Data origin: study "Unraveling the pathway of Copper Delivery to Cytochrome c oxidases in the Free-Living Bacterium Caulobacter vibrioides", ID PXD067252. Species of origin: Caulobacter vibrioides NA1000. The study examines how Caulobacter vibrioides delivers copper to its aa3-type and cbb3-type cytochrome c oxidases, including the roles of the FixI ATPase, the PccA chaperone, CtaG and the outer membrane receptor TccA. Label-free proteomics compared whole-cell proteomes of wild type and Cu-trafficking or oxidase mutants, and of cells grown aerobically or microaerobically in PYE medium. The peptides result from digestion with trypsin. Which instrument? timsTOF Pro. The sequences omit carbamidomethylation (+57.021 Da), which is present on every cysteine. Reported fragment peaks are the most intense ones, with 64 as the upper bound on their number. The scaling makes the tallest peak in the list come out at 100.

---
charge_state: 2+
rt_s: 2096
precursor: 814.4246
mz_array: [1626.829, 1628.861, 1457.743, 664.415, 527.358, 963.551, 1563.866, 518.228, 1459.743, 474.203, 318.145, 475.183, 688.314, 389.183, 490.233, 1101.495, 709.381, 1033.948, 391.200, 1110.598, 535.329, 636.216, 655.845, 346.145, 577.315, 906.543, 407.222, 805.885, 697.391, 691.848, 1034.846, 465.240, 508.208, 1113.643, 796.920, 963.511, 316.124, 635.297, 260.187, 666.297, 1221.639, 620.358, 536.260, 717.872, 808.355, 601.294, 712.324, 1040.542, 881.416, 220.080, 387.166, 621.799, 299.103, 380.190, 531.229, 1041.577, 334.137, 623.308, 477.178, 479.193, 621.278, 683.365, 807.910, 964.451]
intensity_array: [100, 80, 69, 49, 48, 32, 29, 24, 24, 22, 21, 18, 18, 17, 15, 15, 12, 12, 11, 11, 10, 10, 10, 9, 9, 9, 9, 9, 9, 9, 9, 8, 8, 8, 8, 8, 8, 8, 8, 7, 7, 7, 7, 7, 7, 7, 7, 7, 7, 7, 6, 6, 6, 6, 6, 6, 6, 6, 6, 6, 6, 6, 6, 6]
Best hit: AVM(+15.99)AEFGEIHPAVLK
Chance of being right: 99%
Modified residues: oxidation on M3
Calculated monoisotopic mass: 1626.8440 Da
Mass error: -5.7 ppm
Share of listed intensity explained: 36%
Backbone bonds with an ion: 9 of 14
Species: Caulobacter vibrioides
Precursor neutral mass: 1626.835 Da
Residues whose order the peaks leave open: A1-V2, E8-I9, P11-A12, V13-K15
Annotation: {"y5": 527.358, "y6": 664.415, "y8": 906.543, "y9": 963.551, "y13": 1457.743, "b3": 318.145, "b4": 389.183, "b5": 518.228, "b9": 964.451, "b10": 1101.495, "b12^2+": 635.297, "y11-H2O": 1221.639, "b6-CH4SO": 601.294, "a5": 490.233, "int EFG": 334.137, "int EIH": 380.190}